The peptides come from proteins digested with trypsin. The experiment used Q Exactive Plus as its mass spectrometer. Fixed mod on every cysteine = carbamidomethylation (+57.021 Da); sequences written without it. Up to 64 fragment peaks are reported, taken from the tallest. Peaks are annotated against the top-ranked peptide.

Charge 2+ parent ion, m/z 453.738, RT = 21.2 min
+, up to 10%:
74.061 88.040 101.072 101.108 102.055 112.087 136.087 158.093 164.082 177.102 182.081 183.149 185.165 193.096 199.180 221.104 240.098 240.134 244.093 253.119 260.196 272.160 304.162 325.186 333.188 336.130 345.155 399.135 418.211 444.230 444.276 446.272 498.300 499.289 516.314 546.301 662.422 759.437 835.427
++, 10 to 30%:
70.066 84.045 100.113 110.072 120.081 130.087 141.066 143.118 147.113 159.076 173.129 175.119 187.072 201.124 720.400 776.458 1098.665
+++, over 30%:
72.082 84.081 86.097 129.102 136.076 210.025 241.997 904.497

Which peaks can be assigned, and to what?
147.113: y1 +K | 260.196: y2 +L | 516.314: y4 +QQ | 720.400: y6 +GF | 835.427: y7 +D | 418.211: y7 2+ | 187.072: b2 +AD | 244.093: b3 +G | 129.102: y1-H2O | 130.087: y1-NH3 | 498.300: y4-H2O | 499.289: y4-NH3 | 159.076: a2 | 84.045: imm Q-NH3 | 84.081: imm K-NH3 | 86.097: imm L/I | 88.040: imm D | 101.072: imm Q | 101.108: imm K | 120.081: imm F

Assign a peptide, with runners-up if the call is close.
ADGFQQLK (high)

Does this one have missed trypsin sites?
There are none.